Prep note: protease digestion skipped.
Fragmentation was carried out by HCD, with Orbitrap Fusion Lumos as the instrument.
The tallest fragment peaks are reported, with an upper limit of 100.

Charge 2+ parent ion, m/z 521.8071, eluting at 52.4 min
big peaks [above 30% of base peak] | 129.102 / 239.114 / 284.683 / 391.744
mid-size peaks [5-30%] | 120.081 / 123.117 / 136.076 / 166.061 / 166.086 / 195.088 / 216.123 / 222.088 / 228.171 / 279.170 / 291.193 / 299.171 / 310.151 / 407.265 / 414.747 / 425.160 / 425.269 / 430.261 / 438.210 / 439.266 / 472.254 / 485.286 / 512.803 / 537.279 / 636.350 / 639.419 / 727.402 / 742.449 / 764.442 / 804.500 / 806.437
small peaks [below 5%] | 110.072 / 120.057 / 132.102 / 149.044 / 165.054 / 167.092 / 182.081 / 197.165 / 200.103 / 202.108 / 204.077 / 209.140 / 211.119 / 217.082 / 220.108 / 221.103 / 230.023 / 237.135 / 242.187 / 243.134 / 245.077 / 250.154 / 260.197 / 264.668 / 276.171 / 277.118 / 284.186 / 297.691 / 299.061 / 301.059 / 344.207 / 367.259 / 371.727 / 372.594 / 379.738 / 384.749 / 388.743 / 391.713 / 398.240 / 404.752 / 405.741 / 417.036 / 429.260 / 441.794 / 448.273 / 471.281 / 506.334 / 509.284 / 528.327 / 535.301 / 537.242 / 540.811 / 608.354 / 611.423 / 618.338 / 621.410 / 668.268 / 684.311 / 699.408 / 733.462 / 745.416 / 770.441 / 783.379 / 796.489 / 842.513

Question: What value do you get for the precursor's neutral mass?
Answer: Result 1041.600 Da; calc: (m/z − 1.00728) × 2.

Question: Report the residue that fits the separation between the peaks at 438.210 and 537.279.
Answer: Peak-to-peak difference 99.069; matches valine (V), residue mass 99.068.

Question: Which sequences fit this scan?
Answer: THAQVVKIF (prob. 99%)

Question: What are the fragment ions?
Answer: 239.114: b2, 636.350: b6, 537.279: b5, 279.170: y2, 804.500: y7, 764.442: b7, 430.261: b8-H2O 2+, 439.266: b8 2+, 120.081: Imm-F, 438.210: b4, 407.265: y3, 310.151: b3, 299.171: internal-AQV, 166.086: y1, 512.803: p-H2O 2+, 471.281: y8 2+, 398.240: internal-AQVV, 618.338: b6-H2O, 110.072: Imm-H, 509.284: a5, 608.354: a6, 211.119: a2, 733.462: y6, 506.334: y4, 221.103: b2-H2O